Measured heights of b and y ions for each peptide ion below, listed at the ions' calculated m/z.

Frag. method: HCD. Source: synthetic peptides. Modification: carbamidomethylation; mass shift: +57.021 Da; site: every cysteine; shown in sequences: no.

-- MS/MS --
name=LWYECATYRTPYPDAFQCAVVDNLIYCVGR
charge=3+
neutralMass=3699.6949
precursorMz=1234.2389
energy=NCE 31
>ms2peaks
mz=1208.61 int=100 y10; mz=1109.54 int=79 y9; mz=654.30 int=59 y5; mz=300.17 int=58 b2
mz=994.51 int=56 y8; mz=1307.68 int=55 y11; mz=767.39 int=38 y6; mz=1378.71 int=37 y12
mz=232.14 int=32 y2; mz=491.24 int=30 y4; mz=1604.72 int=29 b12; mz=1538.75 int=27 y13
mz=1605.74 int=27 b26²⁺; mz=1344.60 int=23 b10; mz=1701.77 int=18 b13; mz=1243.56 int=16 b9
mz=880.47 int=14 y7; mz=331.21 int=13 y3; mz=175.12 int=12 y1; mz=1439.69 int=11 y24²⁺
mz=1666.80 int=10 y14; mz=1389.16 int=9 y23²⁺; mz=1555.22 int=9 y26²⁺; mz=1701.27 int=9 y28²⁺
mz=1619.74 int=7 y27²⁺; mz=1816.80 int=7 b14; mz=463.23 int=6 b3; mz=592.28 int=6 b4
mz=944.42 int=6 b15²⁺; mz=1017.96 int=6 b16²⁺; mz=1049.00 int=6 y18²⁺; mz=823.34 int=5 b6
mz=1081.99 int=5 b17²⁺; mz=752.31 int=4 b5

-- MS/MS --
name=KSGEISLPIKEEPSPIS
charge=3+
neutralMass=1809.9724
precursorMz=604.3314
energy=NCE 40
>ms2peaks
mz=715.40 int=100 b7; mz=602.31 int=48 b6; mz=925.54 int=47 b9; mz=656.36 int=46 b12²⁺
mz=515.28 int=35 b5; mz=316.19 int=34 y3; mz=106.05 int=29 y1; mz=402.20 int=21 b4
mz=748.40 int=19 b14²⁺; mz=591.84 int=17 b11²⁺; mz=812.45 int=13 b8; mz=216.13 int=11 b2
mz=219.13 int=10 y2; mz=500.27 int=9 y5; mz=406.73 int=5 b8²⁺; mz=1053.63 int=5 b10
mz=258.14 int=4 b5²⁺; mz=704.89 int=4 b13²⁺; mz=705.40 int=4 y13²⁺; mz=1096.59 int=4 y10
mz=1182.67 int=4 b11; mz=1311.72 int=3 b12; mz=273.16 int=2 b3; mz=301.66 int=2 b6²⁺
mz=886.45 int=2 y8

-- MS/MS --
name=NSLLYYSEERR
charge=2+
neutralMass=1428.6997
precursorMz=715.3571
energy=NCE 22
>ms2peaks
mz=331.22 int=100 y2; mz=175.12 int=40 y1; mz=460.26 int=30 y3; mz=315.17 int=28 b3
mz=1099.49 int=19 b9; mz=428.25 int=17 b4; mz=1255.60 int=13 b10; mz=591.31 int=9 b5
mz=202.08 int=8 b2; mz=676.34 int=8 y5; mz=754.38 int=8 b6; mz=658.34 int=7 y10²⁺
mz=501.74 int=6 y7²⁺; mz=614.82 int=6 y9²⁺; mz=1002.46 int=6 y7; mz=839.40 int=5 y6
mz=970.45 int=4 b8

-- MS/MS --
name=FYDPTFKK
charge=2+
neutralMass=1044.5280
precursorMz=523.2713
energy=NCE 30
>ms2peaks
mz=620.38 int=100 y5; mz=735.40 int=64 y6; mz=898.47 int=27 y7; mz=311.14 int=18 b2
mz=426.17 int=17 b3; mz=275.21 int=9 y2; mz=422.28 int=8 y3; mz=147.11 int=5 y1
mz=310.69 int=5 y5²⁺; mz=449.74 int=4 y7²⁺; mz=624.27 int=2 b5; mz=368.21 int=1 y6²⁺